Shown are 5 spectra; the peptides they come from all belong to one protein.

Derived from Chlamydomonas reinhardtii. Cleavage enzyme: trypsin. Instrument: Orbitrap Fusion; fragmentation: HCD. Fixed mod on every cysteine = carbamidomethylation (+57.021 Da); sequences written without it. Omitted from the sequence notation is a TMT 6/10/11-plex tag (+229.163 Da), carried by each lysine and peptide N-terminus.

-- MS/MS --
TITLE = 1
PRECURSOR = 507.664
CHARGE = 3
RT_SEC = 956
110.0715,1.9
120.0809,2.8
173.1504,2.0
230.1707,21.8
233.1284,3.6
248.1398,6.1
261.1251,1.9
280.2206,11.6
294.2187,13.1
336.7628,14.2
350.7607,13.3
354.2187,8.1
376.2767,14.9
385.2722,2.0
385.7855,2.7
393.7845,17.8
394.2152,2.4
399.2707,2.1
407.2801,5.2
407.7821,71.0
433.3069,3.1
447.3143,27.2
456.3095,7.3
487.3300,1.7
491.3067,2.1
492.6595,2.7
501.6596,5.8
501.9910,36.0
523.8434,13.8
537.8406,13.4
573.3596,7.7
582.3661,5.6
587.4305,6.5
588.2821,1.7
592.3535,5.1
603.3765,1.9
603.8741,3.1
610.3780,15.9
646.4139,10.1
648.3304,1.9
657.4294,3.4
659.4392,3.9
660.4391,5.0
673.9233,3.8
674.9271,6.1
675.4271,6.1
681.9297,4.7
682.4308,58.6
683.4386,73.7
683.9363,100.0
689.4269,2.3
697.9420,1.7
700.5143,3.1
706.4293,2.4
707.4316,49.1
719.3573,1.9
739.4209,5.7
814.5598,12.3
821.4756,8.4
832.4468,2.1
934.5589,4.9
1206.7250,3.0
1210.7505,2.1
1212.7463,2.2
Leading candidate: KLNPYAK
Probability correct: 0.99
Close rivals: none found
Ion assignments: 376.2767 = y1; 447.3143 = y2; 610.3780 = y3; 707.4316 = y4; 354.2187 = y4++; 821.4756 = y5; 934.5589 = y6; 587.4305 = b1; 294.2187 = b1++; 700.5143 = b2; 350.7607 = b2++; 814.5598 = b3; 407.7821 = b3++; 456.3095 = b4++; 537.8406 = b5++; 573.3596 = b6++; 399.2707 = b3-NH3++; 501.6596 = precursor-H2O+++; 501.9910 = precursor-NH3+++; 233.1284 = PY-CO internal; 261.1251 = PY internal; 230.1707 = intact tag

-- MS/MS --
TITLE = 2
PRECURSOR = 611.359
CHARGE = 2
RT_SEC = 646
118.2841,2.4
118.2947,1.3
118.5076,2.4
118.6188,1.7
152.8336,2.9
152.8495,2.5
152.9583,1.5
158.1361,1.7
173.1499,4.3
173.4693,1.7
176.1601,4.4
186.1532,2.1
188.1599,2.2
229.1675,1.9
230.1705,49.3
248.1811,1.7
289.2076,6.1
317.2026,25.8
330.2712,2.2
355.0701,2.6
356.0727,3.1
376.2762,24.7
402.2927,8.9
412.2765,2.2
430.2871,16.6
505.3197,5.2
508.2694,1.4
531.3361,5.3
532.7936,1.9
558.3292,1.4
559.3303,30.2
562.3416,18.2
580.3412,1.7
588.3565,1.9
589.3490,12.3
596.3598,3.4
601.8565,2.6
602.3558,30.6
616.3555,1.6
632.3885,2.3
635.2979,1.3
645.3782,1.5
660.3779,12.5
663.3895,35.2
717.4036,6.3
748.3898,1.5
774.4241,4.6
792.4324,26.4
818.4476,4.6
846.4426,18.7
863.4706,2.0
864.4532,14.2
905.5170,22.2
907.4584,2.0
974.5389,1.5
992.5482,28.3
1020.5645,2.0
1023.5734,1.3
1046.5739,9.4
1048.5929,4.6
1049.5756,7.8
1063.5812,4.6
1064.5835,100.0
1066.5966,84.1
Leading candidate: SIETGEK
Probability correct: 0.99
Close rivals: none found
Ion assignments: 376.2762 = y1; 505.3197 = y2; 562.3416 = y3; 663.3895 = y4; 792.4324 = y5; 905.5170 = y6; 317.2026 = b1; 430.2871 = b2; 559.3303 = b3; 660.3779 = b4; 717.4036 = b5; 846.4426 = b6; 645.3782 = y4-H2O; 774.4241 = y5-H2O; 412.2765 = b2-H2O; 289.2076 = a1; 402.2927 = a2; 531.3361 = a3; 818.4476 = a6; 602.3558 = precursor-H2O++; 230.1705 = intact tag

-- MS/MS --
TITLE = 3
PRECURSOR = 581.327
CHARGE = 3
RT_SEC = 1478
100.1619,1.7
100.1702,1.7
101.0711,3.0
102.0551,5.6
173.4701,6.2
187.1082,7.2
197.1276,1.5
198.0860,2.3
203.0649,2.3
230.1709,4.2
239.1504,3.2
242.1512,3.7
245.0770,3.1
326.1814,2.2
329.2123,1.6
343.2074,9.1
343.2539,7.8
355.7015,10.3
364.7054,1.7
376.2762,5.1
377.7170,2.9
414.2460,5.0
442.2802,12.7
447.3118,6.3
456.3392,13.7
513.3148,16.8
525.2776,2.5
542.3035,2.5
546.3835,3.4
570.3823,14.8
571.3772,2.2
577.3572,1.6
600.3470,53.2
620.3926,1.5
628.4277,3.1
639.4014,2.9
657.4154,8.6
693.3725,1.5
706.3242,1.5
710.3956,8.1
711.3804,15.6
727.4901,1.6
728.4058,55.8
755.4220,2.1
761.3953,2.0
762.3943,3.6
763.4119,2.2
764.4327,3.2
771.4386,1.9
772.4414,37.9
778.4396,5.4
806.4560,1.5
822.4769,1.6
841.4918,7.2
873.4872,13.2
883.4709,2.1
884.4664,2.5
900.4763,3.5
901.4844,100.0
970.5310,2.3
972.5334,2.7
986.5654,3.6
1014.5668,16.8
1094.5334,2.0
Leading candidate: LINSDEIQSAVRPA
Probability correct: 0.99
Close rivals: none found
Ion assignments: 187.1082 = y2; 343.2074 = y3; 442.2802 = y4; 513.3148 = y5; 600.3470 = y6; 728.4058 = y7; 364.7054 = y7++; 841.4918 = y8; 970.5310 = y9; 343.2539 = b1; 456.3392 = b2; 570.3823 = b3; 657.4154 = b4; 772.4414 = b5; 901.4844 = b6; 1014.5668 = b7; 778.4396 = b12++; 326.1814 = y3-NH3; 710.3956 = y7-H2O; 711.3804 = y7-NH3; 355.7015 = y7-H2O++; 639.4014 = b4-H2O; 755.4220 = b5-NH3; 883.4709 = b6-H2O; 884.4664 = b6-NH3; 873.4872 = a6; 203.0649 = SD internal; 242.1512 = IQ internal; 245.0770 = DE internal; 414.2460 = SAVR internal; 101.0711 = Imm-Q; 102.0551 = Imm-E; 230.1709 = intact tag

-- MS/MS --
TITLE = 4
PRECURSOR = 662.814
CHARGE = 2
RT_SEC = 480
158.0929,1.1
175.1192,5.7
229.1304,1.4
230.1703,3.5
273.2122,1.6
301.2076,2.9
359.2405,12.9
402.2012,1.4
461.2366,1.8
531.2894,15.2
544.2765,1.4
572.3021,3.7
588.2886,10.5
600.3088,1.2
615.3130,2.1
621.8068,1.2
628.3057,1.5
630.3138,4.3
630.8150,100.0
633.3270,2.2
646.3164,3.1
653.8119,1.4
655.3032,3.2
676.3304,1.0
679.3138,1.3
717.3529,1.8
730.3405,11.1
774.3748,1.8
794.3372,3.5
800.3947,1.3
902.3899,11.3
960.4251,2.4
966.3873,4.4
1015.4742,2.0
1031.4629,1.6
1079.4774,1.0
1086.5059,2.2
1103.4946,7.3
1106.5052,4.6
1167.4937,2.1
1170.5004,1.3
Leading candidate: ACM(+15.99)AN(+0.98)GDLAR
Probability correct: 0.99
Close rivals: none found
Ion assignments: 175.1192 = y1; 359.2405 = y3; 531.2894 = y5; 646.3164 = y6; 717.3529 = y7; 301.2076 = b1; 461.2366 = b2; 679.3138 = b4; 794.3372 = b5; 966.3873 = b7; 1079.4774 = b8; 158.0929 = y1-NH3; 229.1304 = y2-NH3; 628.3057 = y6-H2O; 800.3947 = y8-CH4SO; 960.4251 = y9-CH4SO; 544.2765 = b3-CH4SO; 615.3130 = b4-CH4SO; 730.3405 = b5-CH4SO; 902.3899 = b7-CH4SO; 1015.4742 = b8-CH4SO; 1086.5059 = b9-CH4SO; 273.2122 = a1; 630.8150 = precursor-CH4SO++; 653.8119 = precursor-H2O++; 230.1703 = intact tag

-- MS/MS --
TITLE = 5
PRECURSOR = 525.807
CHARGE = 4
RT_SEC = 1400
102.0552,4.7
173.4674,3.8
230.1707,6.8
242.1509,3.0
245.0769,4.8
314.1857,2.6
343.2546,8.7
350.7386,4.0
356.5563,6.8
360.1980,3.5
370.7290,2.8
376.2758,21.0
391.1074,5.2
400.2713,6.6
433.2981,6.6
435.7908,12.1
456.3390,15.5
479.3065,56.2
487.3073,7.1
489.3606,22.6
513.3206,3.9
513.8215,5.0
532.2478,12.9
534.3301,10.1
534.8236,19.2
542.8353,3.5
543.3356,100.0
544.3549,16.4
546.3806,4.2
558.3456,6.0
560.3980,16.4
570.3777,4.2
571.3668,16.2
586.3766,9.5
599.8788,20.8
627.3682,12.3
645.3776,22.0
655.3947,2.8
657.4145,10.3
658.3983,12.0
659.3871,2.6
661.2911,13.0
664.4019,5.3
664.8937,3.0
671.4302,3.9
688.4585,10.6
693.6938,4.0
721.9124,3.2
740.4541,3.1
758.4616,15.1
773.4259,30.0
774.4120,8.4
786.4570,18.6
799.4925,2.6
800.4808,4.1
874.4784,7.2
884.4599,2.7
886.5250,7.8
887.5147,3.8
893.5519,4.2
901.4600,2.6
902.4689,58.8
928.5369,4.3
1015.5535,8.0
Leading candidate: LIN(+0.98)SDEIQSAVRPAK
Probability correct: 0.98
Close rivals: none found
Ion assignments: 376.2758 = y1; 350.7386 = y4++; 400.2713 = y5++; 435.7908 = y6++; 479.3065 = y7++; 543.3356 = y8++; 599.8788 = y9++; 664.4019 = y10++; 721.9124 = y11++; 343.2546 = b1; 456.3390 = b2; 571.3668 = b3; 658.3983 = b4; 773.4259 = b5; 902.4689 = b6; 1015.5535 = b7; 534.3301 = y8-H2O++; 534.8236 = y8-NH3++; 655.3947 = y10-H2O++; 884.4599 = b6-H2O; 874.4784 = a6; 242.1509 = IQ internal; 245.0769 = DE internal; 102.0552 = Imm-E; 230.1707 = intact tag

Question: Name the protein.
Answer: Large ribosomal subunit protein uL4 C-terminal domain-containing protein (CHLRE_09g397697v5, A8J0I0).

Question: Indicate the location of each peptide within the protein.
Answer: SIETGEK (12-18), ACMANGDLAR (282-291), LINSDEIQSAVRPA (292-305), LINSDEIQSAVRPAK (292-306), KLNPYAK (328-334).

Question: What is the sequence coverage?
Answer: Coverage by residue: 39 of 410 (10%).